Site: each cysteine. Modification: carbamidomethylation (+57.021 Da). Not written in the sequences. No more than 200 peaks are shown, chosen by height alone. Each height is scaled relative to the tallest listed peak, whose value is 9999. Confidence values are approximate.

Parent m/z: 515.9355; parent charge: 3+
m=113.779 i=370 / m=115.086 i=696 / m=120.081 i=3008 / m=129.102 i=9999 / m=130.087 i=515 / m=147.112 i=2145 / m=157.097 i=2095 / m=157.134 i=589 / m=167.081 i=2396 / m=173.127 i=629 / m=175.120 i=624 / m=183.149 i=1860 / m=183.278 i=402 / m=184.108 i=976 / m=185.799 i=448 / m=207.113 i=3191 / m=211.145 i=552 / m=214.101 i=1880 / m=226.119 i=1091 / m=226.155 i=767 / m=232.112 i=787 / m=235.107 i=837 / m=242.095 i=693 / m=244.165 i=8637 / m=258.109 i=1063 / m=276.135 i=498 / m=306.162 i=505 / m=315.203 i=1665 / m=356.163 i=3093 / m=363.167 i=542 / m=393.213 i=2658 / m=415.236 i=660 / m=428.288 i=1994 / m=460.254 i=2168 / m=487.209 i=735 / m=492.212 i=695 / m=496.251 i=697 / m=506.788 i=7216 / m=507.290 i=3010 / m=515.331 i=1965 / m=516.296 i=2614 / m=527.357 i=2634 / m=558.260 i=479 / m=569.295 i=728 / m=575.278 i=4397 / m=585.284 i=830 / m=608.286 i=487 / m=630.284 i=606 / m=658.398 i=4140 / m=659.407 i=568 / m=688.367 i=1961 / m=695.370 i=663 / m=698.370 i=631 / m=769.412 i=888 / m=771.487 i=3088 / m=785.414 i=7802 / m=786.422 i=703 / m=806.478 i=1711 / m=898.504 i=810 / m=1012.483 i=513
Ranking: {"GVSFQELPIDGNAAK": 0.99}
Elemental formula: C68H108N18O23 | Matched intensity: 38% | Bonds covered: 7 of 14 | Measured neutral mass: 1544.785 Da
Identified fragments:
ion	m/z
Imm-F	120.081
a2	129.102
y1-NH3	130.087
y1	147.112
b2	157.097
b3-H2O	226.119
int SFQ	363.167
y8++	393.213
y5	460.254
int SFQE	492.212
y6-NH3	558.260
y11-H2O++	569.295
y6	575.278
b6-H2O	630.284
y7	688.367
y8	785.414
y8 isotope	786.422
y9	898.504

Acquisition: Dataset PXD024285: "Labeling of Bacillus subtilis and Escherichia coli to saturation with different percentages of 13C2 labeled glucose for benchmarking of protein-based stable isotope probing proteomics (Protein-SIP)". Species listed for the study: Escherichia coli and Bacillus subtilis subsp. subtilis 6051-HGW. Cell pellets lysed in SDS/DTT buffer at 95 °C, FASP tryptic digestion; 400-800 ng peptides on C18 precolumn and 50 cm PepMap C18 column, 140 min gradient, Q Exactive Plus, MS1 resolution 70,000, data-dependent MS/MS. Sample conditions: strain: K12; material: cells; medium: M9 minimal medium with glucose; treatment: glucose-2-13C labeling; dose: 0% 13C2 glucose (natural abundance). Protease: trypsin. Instrument used: Q Exactive Plus. Fragmentation used: HCD.